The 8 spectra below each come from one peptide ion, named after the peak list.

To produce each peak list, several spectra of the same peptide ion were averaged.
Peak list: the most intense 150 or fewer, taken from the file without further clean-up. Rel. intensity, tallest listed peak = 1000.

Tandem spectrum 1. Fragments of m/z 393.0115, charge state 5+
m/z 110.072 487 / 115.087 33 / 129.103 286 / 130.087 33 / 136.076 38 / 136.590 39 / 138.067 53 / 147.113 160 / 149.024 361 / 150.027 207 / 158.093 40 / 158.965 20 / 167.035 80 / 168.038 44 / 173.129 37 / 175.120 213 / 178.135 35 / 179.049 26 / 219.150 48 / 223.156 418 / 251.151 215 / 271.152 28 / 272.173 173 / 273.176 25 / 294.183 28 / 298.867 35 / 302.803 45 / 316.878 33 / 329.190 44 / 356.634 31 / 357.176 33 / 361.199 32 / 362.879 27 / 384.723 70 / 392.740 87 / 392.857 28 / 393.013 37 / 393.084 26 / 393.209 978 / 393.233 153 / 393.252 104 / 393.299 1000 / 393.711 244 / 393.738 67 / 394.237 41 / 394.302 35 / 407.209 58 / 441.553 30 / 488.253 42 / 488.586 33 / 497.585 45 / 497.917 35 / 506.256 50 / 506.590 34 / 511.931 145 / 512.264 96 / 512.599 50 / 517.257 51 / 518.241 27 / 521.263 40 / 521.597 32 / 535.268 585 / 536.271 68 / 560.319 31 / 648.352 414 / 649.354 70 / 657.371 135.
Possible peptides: {"RGGGNDRPQNNRPAAKPR": 0.90}
Ions assigned:
m/z 136.590: y2++
m/z 158.093: y1-NH3
m/z 175.120: y1
m/z 271.152: b3
m/z 272.173: y2
m/z 273.176: y2 M+1
m/z 357.176: b7++
m/z 393.013: p^5
m/z 441.553: b12+++
m/z 497.585: b14+++
m/z 497.917: b14+++ M+1
m/z 518.241: b10-NH3++
m/z 521.263: b15+++
m/z 521.597: b15+++ M+1

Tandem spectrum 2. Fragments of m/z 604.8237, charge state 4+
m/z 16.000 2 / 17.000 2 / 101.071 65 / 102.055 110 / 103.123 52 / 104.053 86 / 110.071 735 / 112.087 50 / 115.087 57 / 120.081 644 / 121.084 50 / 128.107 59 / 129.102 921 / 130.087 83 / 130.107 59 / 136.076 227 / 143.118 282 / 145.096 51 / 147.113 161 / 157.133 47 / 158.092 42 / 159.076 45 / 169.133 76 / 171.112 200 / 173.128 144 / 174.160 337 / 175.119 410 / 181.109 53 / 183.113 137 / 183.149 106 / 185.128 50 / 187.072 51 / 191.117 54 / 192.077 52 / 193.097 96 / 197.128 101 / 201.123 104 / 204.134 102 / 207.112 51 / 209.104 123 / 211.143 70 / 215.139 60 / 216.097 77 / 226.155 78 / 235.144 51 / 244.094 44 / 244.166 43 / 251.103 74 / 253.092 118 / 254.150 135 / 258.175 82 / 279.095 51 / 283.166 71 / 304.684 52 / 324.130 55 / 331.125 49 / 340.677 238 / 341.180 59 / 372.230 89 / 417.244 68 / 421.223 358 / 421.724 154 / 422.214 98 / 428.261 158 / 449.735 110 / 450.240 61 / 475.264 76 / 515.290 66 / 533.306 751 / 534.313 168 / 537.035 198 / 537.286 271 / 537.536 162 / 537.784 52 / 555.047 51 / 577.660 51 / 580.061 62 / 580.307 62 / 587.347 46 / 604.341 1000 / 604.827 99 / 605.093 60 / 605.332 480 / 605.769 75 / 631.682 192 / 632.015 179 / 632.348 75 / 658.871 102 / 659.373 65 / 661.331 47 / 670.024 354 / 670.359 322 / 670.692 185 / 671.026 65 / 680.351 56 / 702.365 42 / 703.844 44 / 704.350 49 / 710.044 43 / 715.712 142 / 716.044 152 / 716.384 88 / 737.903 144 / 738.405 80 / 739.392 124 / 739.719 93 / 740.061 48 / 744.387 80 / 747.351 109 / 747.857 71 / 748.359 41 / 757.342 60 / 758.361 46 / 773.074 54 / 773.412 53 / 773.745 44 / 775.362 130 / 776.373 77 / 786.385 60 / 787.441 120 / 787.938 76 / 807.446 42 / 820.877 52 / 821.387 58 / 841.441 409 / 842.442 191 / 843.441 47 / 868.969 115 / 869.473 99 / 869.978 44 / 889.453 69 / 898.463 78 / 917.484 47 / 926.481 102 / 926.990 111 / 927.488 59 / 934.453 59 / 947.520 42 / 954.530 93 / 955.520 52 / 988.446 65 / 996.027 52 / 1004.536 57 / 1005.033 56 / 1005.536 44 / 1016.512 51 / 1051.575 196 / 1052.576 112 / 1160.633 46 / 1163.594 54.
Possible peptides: {"RVTAHDYVASRPVFTEVEAIR": 0.90}
Ions assigned:
m/z 102.055: immonium E
m/z 110.071: immonium H
m/z 112.087: immonium R-NH3
m/z 120.081: b2-NH3++
m/z 136.076: immonium Y
m/z 158.092: y1-NH3
m/z 175.119: y1
m/z 283.166: b5++
m/z 324.130: internal-AHD
m/z 340.677: b6++
m/z 341.180: b6++ M+1
m/z 422.214: b7++
m/z 428.261: b4
m/z 587.347: y5
m/z 604.827: p++++
m/z 658.871: y11++
m/z 659.373: y11++ M+1
m/z 680.351: b6
m/z 737.903: y13++
m/z 738.405: y13++ M+1
m/z 787.441: y14++
m/z 787.938: y14++ M+1
m/z 868.969: y15++
m/z 869.473: y15++ M+1
m/z 869.978: y15++ M+2
m/z 917.484: y16-H2O++
m/z 926.481: y16++
m/z 926.990: y16++ M+1
m/z 927.488: y16++ M+2
m/z 1160.633: y10

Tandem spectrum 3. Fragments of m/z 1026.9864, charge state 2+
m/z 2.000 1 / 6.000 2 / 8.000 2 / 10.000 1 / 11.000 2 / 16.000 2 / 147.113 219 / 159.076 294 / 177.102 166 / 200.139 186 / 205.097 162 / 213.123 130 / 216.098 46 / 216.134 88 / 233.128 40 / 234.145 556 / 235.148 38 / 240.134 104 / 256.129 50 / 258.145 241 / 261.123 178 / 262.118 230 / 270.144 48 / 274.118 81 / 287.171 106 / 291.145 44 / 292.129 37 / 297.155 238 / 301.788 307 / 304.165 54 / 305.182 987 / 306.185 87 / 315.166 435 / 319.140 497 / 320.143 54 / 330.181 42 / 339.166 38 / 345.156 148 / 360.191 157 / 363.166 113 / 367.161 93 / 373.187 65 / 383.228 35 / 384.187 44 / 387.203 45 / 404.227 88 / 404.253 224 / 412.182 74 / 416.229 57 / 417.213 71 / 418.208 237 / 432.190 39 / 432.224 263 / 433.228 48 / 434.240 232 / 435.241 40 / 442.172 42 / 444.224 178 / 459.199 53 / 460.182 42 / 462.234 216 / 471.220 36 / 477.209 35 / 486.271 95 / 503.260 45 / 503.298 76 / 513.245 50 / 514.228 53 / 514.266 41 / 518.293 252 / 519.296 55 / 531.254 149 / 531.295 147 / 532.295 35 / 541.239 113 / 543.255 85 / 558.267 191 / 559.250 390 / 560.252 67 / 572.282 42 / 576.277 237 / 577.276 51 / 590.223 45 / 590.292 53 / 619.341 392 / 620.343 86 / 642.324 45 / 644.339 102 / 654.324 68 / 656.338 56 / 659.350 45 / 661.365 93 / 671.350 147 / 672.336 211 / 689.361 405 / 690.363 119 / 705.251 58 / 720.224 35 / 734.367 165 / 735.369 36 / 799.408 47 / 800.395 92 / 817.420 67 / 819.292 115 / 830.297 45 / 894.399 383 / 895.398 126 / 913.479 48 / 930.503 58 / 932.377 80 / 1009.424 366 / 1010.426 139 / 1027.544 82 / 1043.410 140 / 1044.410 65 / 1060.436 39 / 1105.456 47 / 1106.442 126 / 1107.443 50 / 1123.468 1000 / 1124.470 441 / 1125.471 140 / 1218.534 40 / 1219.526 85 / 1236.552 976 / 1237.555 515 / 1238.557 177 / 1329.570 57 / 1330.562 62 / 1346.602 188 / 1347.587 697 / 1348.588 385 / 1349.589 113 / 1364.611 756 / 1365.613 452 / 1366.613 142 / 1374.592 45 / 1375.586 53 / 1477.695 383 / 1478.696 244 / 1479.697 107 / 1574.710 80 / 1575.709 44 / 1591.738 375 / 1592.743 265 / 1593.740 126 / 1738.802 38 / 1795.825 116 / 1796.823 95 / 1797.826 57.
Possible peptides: {"SAVGFNIQLNDC(cam)DTNVASK": 0.99}
Ions assigned:
m/z 147.113: y1
m/z 159.076: b2
m/z 177.102: internal-GF-CO
m/z 205.097: internal-GF
m/z 216.098: internal-TN
m/z 216.134: y2-H2O
m/z 234.145: y2
m/z 235.148: y2 M+1
m/z 240.134: b3-H2O
m/z 258.145: b3
m/z 262.118: internal-FN
m/z 287.171: y3-H2O
m/z 297.155: b4-H2O
m/z 304.165: internal-VGF
m/z 305.182: y3
m/z 306.185: y3 M+1
m/z 315.166: b4
m/z 319.140: internal-GFN
m/z 320.143: internal-GFN M+1
m/z 404.253: y4
m/z 418.208: internal-VGFN
m/z 432.224: internal-GFNI
m/z 433.228: internal-GFNI M+1
m/z 434.240: a5
m/z 435.241: a5 M+1
m/z 444.224: b5-H2O
m/z 462.234: b5
m/z 471.220: internal-QLND
m/z 503.260: internal-FNIQ
m/z 518.293: y5
m/z 519.296: y5 M+1
m/z 558.267: b6-H2O
m/z 559.250: b6-NH3
m/z 560.252: b6-NH3 M+1
m/z 576.277: b6
m/z 577.276: b6 M+1
m/z 619.341: y6
m/z 620.343: y6 M+1
m/z 661.365: a7
m/z 671.350: b7-H2O
m/z 672.336: b7-NH3
m/z 689.361: b7
m/z 690.363: b7 M+1
m/z 734.367: y7
m/z 735.369: y7 M+1
m/z 799.408: b8-H2O
m/z 800.395: b8-NH3
m/z 817.420: b8
m/z 894.399: y8
m/z 895.398: y8 M+1
m/z 913.479: b9-NH3
m/z 930.503: b9
m/z 1009.424: y9
m/z 1010.426: y9 M+1
m/z 1105.456: y10-H2O
m/z 1106.442: y10-NH3
m/z 1107.443: y10-NH3 M+1
m/z 1123.468: y10
m/z 1124.470: y10 M+1
m/z 1125.471: y10 M+2
m/z 1218.534: y11-H2O
m/z 1219.526: y11-NH3
m/z 1236.552: y11
m/z 1237.555: y11 M+1
m/z 1238.557: y11 M+2
m/z 1346.602: y12-H2O
m/z 1347.587: y12-NH3
m/z 1348.588: y12-NH3 M+1
m/z 1349.589: y12-NH3 M+2
m/z 1364.611: y12
m/z 1365.613: y12 M+1
m/z 1366.613: y12 M+2
m/z 1477.695: y13
m/z 1478.696: y13 M+1
m/z 1479.697: y13 M+2
m/z 1574.710: y14-NH3
m/z 1575.709: y14-NH3 M+1
m/z 1591.738: y14
m/z 1592.743: y14 M+1
m/z 1593.740: y14 M+2
m/z 1738.802: y15
m/z 1795.825: y16
m/z 1796.823: y16 M+1
m/z 1797.826: y16 M+2

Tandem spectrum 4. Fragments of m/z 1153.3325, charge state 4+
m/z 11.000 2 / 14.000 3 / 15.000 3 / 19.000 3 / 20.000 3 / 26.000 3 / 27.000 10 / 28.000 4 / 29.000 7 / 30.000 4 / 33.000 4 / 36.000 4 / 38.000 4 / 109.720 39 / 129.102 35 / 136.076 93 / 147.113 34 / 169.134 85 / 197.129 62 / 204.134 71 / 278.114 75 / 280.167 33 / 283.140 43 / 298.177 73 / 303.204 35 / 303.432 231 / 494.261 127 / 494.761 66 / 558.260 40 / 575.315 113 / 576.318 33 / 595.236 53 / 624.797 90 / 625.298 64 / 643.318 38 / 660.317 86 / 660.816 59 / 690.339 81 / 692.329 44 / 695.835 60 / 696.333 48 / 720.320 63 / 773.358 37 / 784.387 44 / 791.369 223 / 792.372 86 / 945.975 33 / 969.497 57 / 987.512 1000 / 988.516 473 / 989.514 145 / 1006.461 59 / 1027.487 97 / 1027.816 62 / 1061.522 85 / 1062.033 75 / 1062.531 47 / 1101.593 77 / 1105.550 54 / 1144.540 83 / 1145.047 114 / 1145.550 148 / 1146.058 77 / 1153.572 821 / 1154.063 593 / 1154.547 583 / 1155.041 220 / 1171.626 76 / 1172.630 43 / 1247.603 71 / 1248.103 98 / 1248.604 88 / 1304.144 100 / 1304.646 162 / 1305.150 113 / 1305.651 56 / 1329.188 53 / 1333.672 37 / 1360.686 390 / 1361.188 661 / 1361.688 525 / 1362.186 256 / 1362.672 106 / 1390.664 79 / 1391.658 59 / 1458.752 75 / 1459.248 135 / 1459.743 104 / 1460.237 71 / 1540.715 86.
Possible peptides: {"RQVSGDEAYLEAAPLAELHAPAGM(ox)ILPVTSGDYAIPVTN(deam)GSGAVGK": 0.90}
Ions assigned:
m/z 129.102: y1-H2O
m/z 136.076: immonium Y
m/z 147.113: y1
m/z 169.134: internal-PV-CO
m/z 197.129: internal-PV
m/z 204.134: y2
m/z 280.167: internal-PVT-H2O
m/z 298.177: internal-PVT
m/z 303.204: y3
m/z 494.261: y11++
m/z 494.761: y11++ M+1
m/z 575.315: y7
m/z 576.318: y7 M+1
m/z 624.797: b11++
m/z 625.298: b11++ M+1
m/z 643.318: b6
m/z 660.317: b12++
m/z 660.816: b12++ M+1
m/z 690.339: y8
m/z 695.835: b13++
m/z 696.333: b13++ M+1
m/z 945.975: y20++
m/z 969.497: y11-H2O
m/z 987.512: y11
m/z 988.516: y11 M+1
m/z 989.514: y11 M+2
m/z 1006.461: b9
m/z 1061.522: b20++
m/z 1062.033: b20++ M+1
m/z 1062.531: b20++ M+2
m/z 1171.626: y13
m/z 1172.630: y13 M+1
m/z 1247.603: b24++
m/z 1248.103: b24++ M+1
m/z 1248.604: b24++ M+2
m/z 1304.144: b25++
m/z 1304.646: b25++ M+1
m/z 1305.150: b25++ M+2
m/z 1305.651: b25++ M+3
m/z 1360.686: b26++
m/z 1361.188: b26++ M+1
m/z 1361.688: b26++ M+2
m/z 1362.186: b26++ M+3
m/z 1362.672: a13
m/z 1390.664: b13
m/z 1391.658: b13 M+1
m/z 1458.752: b28++
m/z 1459.248: b28++ M+1
m/z 1459.743: b28++ M+2
m/z 1460.237: b28++ M+3

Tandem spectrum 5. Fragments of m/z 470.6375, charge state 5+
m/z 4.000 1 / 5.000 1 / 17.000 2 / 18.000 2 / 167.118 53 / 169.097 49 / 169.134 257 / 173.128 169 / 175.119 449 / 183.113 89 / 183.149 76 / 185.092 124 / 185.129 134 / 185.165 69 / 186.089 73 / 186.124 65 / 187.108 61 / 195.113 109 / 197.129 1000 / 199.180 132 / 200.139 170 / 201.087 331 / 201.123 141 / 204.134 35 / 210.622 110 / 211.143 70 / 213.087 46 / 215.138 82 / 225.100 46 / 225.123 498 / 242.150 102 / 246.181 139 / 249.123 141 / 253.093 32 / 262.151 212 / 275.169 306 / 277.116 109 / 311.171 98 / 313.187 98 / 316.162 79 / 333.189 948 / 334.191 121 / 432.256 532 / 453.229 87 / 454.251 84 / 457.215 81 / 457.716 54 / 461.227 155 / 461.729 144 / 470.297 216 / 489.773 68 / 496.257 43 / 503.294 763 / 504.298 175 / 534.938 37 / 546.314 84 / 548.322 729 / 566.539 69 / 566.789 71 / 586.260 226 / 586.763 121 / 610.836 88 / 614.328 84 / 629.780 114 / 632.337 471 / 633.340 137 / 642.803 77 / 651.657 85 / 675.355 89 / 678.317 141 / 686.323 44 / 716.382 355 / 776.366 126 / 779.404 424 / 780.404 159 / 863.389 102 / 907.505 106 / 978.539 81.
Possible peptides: {"SPVNHNVDHEEIAKFEAVASR": 0.99}
Ions assigned:
m/z 169.134: internal-PV-CO
m/z 175.119: y1
m/z 185.092: b2
m/z 185.129: internal-IA
m/z 197.129: internal-PV
m/z 200.139: internal-AK
m/z 201.087: internal-EA
m/z 225.100: internal-DH-CO
m/z 242.150: internal-AVA
m/z 249.123: internal-FE-CO
m/z 253.093: internal-DH
m/z 262.151: y2
m/z 277.116: internal-FE
m/z 311.171: internal-PVN
m/z 316.162: y3-NH3
m/z 333.189: y3
m/z 334.191: y3 M+1
m/z 432.256: y4
m/z 453.229: y20^5
m/z 454.251: y8++
m/z 489.773: y9++
m/z 496.257: y13+++
m/z 503.294: y5
m/z 504.298: y5 M+1
m/z 546.314: y10++
m/z 610.836: y11++
m/z 614.328: y6-H2O
m/z 629.780: b11++
m/z 632.337: y6
m/z 633.340: y6 M+1
m/z 675.355: y12++
m/z 686.323: b12++
m/z 779.404: y7
m/z 780.404: y7 M+1
m/z 907.505: y8
m/z 978.539: y9

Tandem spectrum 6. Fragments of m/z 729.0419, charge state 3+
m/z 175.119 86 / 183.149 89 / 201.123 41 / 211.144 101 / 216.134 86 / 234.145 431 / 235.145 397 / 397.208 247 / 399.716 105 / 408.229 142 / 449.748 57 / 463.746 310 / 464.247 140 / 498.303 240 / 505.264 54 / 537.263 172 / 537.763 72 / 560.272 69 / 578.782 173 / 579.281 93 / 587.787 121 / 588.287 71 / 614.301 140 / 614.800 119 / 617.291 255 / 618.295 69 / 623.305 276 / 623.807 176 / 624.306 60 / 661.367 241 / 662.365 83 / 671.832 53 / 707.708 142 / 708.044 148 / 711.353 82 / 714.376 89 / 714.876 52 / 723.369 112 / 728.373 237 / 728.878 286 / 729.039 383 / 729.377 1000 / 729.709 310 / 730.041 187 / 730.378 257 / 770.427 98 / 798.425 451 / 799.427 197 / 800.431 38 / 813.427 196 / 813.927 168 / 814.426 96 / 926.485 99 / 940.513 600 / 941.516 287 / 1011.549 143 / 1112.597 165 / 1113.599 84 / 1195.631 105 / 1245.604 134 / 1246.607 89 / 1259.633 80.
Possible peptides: {"RLVEYHQM(ox)TAPLIGYYSK": 0.99}
Ions assigned:
m/z 183.149: internal-PL-CO
m/z 211.144: internal-PL
m/z 216.134: y2-H2O
m/z 234.145: y2
m/z 397.208: y3
m/z 399.716: b6++
m/z 463.746: b7++
m/z 464.247: b7++ M+1
m/z 498.303: b4
m/z 505.264: internal-LVEY
m/z 537.263: b8++
m/z 537.763: b8++ M+1
m/z 560.272: y4
m/z 578.782: b9-H2O++
m/z 579.281: b9-H2O++ M+1
m/z 587.787: b9++
m/z 588.287: b9++ M+1
m/z 614.301: b10-H2O++
m/z 614.800: b10-H2O++ M+1
m/z 617.291: y5
m/z 618.295: y5 M+1
m/z 623.305: b10++
m/z 623.807: b10++ M+1
m/z 624.306: b10++ M+2
m/z 661.367: b5
m/z 662.365: b5 M+1
m/z 671.832: b11++
m/z 707.708: p-CH4SO+++
m/z 708.044: p-CH4SO+++ M+1
m/z 723.369: p-NH3+++
m/z 729.039: p+++
m/z 770.427: a6
m/z 798.425: b6
m/z 799.427: b6 M+1
m/z 800.431: b6 M+2
m/z 813.427: b14++
m/z 813.927: b14++ M+1
m/z 814.426: b14++ M+2
m/z 926.485: b7
m/z 940.513: y8
m/z 941.516: y8 M+1
m/z 1011.549: y9
m/z 1112.597: y10
m/z 1113.599: y10 M+1
m/z 1195.631: y11-CH4SO
m/z 1245.604: b10
m/z 1246.607: b10 M+1
m/z 1259.633: y11

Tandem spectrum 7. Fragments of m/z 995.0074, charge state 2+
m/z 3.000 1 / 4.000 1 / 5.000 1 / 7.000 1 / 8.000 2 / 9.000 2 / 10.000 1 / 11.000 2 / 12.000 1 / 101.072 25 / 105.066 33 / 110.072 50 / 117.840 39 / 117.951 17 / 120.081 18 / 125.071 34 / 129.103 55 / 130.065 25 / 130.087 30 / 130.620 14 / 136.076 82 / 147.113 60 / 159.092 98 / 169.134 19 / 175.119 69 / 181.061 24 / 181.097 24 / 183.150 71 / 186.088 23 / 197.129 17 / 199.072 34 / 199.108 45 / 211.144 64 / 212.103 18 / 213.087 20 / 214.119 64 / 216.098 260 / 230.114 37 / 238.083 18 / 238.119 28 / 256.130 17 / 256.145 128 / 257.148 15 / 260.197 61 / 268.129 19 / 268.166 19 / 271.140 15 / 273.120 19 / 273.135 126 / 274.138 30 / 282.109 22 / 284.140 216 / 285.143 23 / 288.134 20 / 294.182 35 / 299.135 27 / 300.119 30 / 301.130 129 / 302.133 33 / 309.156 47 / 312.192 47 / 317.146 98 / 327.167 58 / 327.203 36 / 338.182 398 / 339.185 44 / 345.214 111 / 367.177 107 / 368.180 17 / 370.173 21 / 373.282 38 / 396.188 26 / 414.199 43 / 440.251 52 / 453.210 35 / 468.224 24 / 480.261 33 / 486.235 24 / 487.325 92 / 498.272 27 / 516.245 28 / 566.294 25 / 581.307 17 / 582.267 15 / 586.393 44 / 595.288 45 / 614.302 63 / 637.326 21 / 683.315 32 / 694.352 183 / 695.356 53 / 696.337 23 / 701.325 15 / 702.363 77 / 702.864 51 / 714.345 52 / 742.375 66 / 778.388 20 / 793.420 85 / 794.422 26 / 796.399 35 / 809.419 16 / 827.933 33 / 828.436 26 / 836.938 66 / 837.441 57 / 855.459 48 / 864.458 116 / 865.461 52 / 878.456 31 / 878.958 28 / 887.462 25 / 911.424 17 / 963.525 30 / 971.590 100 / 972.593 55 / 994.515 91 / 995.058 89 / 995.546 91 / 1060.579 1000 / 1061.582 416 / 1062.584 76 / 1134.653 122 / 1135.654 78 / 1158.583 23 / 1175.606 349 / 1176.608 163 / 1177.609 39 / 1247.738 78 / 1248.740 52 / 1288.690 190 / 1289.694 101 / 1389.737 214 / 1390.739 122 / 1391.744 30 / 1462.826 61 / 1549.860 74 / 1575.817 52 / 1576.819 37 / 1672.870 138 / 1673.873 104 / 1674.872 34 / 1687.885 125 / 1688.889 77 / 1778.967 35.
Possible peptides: {"SQTPWTLDPVAVGALDYR": 0.99}
Ions assigned:
m/z 101.072: immonium Q
m/z 136.076: immonium Y
m/z 159.092: immonium W
m/z 169.134: internal-PV-CO
m/z 175.119: y1
m/z 181.097: internal-TP-H2O
m/z 197.129: internal-PV
m/z 199.072: b2-NH3
m/z 199.108: internal-TP
m/z 212.103: internal-QT-H2O
m/z 213.087: internal-DP
m/z 216.098: b2
m/z 230.114: internal-QT
m/z 256.145: internal-PW-CO
m/z 257.148: internal-PW-CO M+1
m/z 268.166: internal-PVA
m/z 284.140: internal-PW
m/z 285.143: internal-PW M+1
m/z 288.134: internal-WT
m/z 299.135: b3-H2O
m/z 300.119: b3-NH3
m/z 309.156: internal-QTP-H2O
m/z 317.146: b3
m/z 327.167: internal-QTP
m/z 327.203: internal-VAVG
m/z 338.182: y2
m/z 339.185: y2 M+1
m/z 396.188: b4-H2O
m/z 414.199: b4
m/z 453.210: y3
m/z 486.235: internal-TPWT
m/z 498.272: internal-PWTL
m/z 516.245: internal-WTLD
m/z 566.294: y4
m/z 582.267: b5-H2O
m/z 637.326: y5
m/z 683.315: b6-H2O
m/z 694.352: y6
m/z 695.356: y6 M+1
m/z 701.325: b6
m/z 793.420: y7
m/z 794.422: y7 M+1
m/z 796.399: b7-H2O
m/z 827.933: y15-H2O++
m/z 828.436: y15-H2O++ M+1
m/z 836.938: y15++
m/z 837.441: y15++ M+1
m/z 864.458: y8
m/z 865.461: y8 M+1
m/z 878.456: y16-H2O++
m/z 878.958: y16-H2O++ M+1
m/z 887.462: y16++
m/z 911.424: b8-H2O
m/z 963.525: y9
m/z 1060.579: y10
m/z 1061.582: y10 M+1
m/z 1062.584: y10 M+2
m/z 1158.583: y11-NH3
m/z 1175.606: y11
m/z 1176.608: y11 M+1
m/z 1177.609: y11 M+2
m/z 1288.690: y12
m/z 1289.694: y12 M+1
m/z 1389.737: y13
m/z 1390.739: y13 M+1
m/z 1391.744: y13 M+2
m/z 1575.817: y14
m/z 1576.819: y14 M+1
m/z 1672.870: y15
m/z 1673.873: y15 M+1
m/z 1674.872: y15 M+2

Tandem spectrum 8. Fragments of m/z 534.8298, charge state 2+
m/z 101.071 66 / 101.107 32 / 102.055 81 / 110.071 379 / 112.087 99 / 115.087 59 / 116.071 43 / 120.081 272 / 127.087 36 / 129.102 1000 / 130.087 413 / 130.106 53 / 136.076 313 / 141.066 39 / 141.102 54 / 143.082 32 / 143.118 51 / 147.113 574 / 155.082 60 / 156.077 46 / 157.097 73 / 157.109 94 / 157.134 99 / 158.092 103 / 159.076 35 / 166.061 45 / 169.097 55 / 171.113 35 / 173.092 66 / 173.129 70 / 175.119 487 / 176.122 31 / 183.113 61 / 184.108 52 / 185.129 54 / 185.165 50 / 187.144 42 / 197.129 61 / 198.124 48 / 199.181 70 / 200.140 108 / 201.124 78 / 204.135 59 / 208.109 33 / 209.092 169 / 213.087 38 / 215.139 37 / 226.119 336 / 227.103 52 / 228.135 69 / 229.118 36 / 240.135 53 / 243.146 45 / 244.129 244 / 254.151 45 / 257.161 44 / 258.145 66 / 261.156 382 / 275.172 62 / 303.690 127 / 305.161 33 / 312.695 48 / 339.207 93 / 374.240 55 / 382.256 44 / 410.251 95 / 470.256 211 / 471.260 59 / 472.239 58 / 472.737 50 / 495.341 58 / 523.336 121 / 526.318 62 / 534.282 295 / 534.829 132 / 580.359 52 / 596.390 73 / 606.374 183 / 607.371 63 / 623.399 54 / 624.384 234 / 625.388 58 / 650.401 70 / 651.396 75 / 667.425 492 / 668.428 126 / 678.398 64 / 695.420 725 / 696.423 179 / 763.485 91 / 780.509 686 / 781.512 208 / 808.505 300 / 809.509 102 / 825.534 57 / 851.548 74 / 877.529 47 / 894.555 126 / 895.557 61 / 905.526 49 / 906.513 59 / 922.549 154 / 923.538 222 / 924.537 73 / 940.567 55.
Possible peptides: {"RPGVLTALNK": 0.99}
Ions assigned:
m/z 101.107: immonium K
m/z 112.087: immonium R-NH3
m/z 129.102: y1-H2O
m/z 130.087: y1-NH3
m/z 130.106: y1-H2O M+1
m/z 147.113: y1
m/z 243.146: y2-H2O
m/z 244.129: y2-NH3
m/z 254.151: internal-PGV
m/z 261.156: y2
m/z 303.690: b6-H2O++
m/z 312.695: b6++
m/z 339.207: b7-H2O++
m/z 374.240: y3
m/z 382.256: a4
m/z 410.251: b4
m/z 495.341: a5
m/z 523.336: b5
m/z 526.318: p-NH3++
m/z 534.829: p++
m/z 596.390: a6
m/z 606.374: b6-H2O
m/z 607.371: b6-H2O M+1
m/z 624.384: b6
m/z 625.388: b6 M+1
m/z 667.425: a7
m/z 668.428: a7 M+1
m/z 678.398: b7-NH3
m/z 695.420: b7
m/z 696.423: b7 M+1
m/z 780.509: a8
m/z 781.512: a8 M+1
m/z 808.505: b8
m/z 809.509: b8 M+1
m/z 894.555: a9
m/z 895.557: a9 M+1
m/z 905.526: b9-NH3
m/z 922.549: b9

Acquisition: The sample was taken from Escherichia coli. Precursor fragmentation: HCD.